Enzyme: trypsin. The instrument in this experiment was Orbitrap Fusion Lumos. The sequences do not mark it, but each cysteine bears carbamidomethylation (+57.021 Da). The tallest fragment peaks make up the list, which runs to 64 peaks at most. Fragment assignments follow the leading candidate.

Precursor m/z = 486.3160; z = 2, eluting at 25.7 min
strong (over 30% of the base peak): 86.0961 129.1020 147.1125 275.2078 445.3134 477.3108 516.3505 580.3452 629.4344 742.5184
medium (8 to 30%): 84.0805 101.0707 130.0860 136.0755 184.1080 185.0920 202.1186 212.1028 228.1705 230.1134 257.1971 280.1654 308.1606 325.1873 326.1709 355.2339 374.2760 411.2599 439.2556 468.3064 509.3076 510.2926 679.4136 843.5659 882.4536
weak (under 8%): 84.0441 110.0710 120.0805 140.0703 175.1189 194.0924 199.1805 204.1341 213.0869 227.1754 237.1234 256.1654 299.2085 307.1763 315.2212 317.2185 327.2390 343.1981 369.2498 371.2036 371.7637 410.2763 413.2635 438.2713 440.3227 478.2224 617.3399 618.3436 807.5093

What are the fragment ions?
147.1125 y1 +K | 275.2078 y2 +K | 374.2760 y3 +V | 445.3134 y4 +A | 516.3505 y5 +A | 629.4344 y6 +L | 315.2212 y6++ | 742.5184 y7 +L | 371.7637 y7++ | 843.5659 y8 +T | 230.1134 b2 +QT | 343.1981 b3 +L | 413.2635 b8++ | 129.1020 y1-H2O | 130.0860 y1-NH3 | 257.1971 y2-H2O | 212.1028 b2-H2O | 213.0869 b2-NH3 | 325.1873 b3-H2O | 326.1709 b3-NH3 | 438.2713 b4-H2O | 439.2556 b4-NH3 | 509.3076 b5-H2O | 510.2926 b5-NH3 | 580.3452 b6-H2O | 679.4136 b7-H2O | 807.5093 b8-H2O | 101.0707 a1 | 202.1186 a2 | 477.3108 prec-H2O++ | 199.1805 int. LL-CO | 227.1754 int. LL | 228.1705 int. VK | 256.1654 int. LAA | 299.2085 int. AVK | 355.2339 int. LAAV | 369.2498 int. LLAA | 84.0441 imm(Q-NH3) | 84.0805 imm(K-NH3) | 86.0961 imm(L/I)

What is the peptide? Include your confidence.
QTLLAAVKK
Confidence: 99%
Lower-ranked matches: n/a

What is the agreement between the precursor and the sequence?
Error -0.1 ppm vs. calculated m/z 486.3160.

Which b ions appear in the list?
b2, b3 and b8.

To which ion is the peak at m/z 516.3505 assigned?
The identity of the m/z 516.3505 peak is y5: the last 5 residues (AAVKK), charge 1+.